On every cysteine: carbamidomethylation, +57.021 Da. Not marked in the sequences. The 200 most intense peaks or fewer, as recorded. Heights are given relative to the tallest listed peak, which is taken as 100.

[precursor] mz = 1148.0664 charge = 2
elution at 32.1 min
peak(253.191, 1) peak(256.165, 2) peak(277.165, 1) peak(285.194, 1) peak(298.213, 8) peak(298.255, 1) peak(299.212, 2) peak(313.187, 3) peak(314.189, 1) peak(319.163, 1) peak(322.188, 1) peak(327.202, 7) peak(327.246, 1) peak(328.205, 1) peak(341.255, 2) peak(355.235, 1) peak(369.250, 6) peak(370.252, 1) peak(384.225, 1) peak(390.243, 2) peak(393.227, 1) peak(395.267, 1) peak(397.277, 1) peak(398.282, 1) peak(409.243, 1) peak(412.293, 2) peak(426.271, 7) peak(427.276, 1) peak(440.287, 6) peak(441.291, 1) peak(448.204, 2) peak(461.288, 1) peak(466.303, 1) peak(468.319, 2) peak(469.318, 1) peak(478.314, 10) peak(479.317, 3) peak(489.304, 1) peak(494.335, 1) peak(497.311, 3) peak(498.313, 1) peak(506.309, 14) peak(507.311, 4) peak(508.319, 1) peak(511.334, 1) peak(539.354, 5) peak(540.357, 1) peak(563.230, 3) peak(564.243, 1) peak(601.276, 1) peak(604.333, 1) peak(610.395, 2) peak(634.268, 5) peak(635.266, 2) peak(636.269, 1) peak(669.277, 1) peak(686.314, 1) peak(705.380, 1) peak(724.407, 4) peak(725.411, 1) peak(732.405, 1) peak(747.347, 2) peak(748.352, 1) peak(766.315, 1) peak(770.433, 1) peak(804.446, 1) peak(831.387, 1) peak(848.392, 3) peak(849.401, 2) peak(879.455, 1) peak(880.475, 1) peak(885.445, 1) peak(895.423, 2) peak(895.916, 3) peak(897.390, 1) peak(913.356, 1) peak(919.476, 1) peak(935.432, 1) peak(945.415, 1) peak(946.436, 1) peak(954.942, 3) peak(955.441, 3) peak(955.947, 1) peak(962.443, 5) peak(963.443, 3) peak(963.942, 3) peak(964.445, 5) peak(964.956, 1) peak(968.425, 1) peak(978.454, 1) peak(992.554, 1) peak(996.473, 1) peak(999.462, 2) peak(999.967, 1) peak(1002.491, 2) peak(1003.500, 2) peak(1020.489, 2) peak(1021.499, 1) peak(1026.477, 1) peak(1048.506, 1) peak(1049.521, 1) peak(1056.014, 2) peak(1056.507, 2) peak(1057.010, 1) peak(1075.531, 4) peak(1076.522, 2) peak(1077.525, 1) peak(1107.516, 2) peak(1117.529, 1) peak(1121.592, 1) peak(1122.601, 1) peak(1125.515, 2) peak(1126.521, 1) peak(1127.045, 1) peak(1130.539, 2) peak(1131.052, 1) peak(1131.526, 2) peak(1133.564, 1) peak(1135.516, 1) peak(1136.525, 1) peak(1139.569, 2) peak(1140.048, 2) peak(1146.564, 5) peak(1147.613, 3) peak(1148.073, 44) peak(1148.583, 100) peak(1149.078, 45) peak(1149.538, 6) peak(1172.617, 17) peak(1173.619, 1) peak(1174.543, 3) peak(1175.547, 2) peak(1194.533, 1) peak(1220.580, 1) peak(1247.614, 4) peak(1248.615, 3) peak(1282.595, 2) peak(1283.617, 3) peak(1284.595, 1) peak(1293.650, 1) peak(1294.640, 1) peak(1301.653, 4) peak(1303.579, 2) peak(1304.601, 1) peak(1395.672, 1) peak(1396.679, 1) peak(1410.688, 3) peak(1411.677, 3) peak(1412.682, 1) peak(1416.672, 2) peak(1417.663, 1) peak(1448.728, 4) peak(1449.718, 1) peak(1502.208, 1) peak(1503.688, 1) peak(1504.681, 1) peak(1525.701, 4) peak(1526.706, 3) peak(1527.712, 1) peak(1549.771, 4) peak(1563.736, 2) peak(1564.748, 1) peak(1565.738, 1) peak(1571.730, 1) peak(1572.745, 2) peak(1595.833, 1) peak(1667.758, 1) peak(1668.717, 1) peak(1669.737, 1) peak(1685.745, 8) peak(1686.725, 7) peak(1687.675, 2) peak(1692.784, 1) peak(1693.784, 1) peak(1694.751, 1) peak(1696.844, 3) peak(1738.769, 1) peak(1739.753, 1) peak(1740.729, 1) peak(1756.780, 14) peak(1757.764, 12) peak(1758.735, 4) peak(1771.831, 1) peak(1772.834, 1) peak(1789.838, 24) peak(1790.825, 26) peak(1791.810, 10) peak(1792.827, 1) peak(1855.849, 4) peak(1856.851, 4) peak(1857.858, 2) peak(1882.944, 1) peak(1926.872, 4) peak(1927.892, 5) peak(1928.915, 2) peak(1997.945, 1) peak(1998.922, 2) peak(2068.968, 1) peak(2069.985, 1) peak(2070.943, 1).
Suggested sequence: AILAHPEFIEGDYDTSFLTR
Posterior probability: 99%
Other candidates: -
Mods: none | Formula: C105H155N25O33 | Mass error: -1.6 ppm | Share of listed intensity explained: 49% | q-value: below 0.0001 | Source protein: Propionyl-CoA carboxylase, alpha subunit (pccA, Q1DDA2) | Location: 425-444 | Measured neutral mass: 2294.118 Da
Assignments:
724.407  y6
1002.491  y8
1117.529  y9
1174.543  y10
1303.579  y11
1416.672  y12
1563.736  y13
1692.784  y14
1789.838  y15
895.423  y15^2
1926.872  y16
1997.945  y17
999.462  y17^2
1056.014  y18^2
298.213  b3
369.250  b4
506.309  b5
732.405  b7
879.455  b8
992.554  b9
1121.592  b10
1293.650  b12
1571.730  b14
1771.831  y15-H2O
954.942  y16-H2O^2
341.255  a4
478.314  a5
1139.569  p-NH3^2
1148.073  p^2
322.188  int(LAH)
370.252  b4 13C
479.317  a5 13C
507.311  b5 13C
508.319  b5 13C2
725.411  y6 13C
955.441  y16-H2O^2 13C
955.947  y16-H2O^2 13C2
999.967  y17^2 13C
1003.500  y8 13C
1056.507  y18^2 13C
1057.010  y18^2 13C2
1122.601  b10 13C
1148.583  p^2 13C
1149.078  p^2 13C2
1175.547  y10 13C
1417.663  y12 13C
1564.748  y13 13C
1572.745  b14 13C
1693.784  y14 13C
1772.834  y15-H2O 13C
1927.892  y16 13C

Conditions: Taxonomy: Myxococcus xanthus DK 1622. Experimental condition: strain: DK1622 background; material: cells. Digestion of the proteins employed trypsin. MS2 spectra: HCD, acquired on Orbitrap Exploris 480.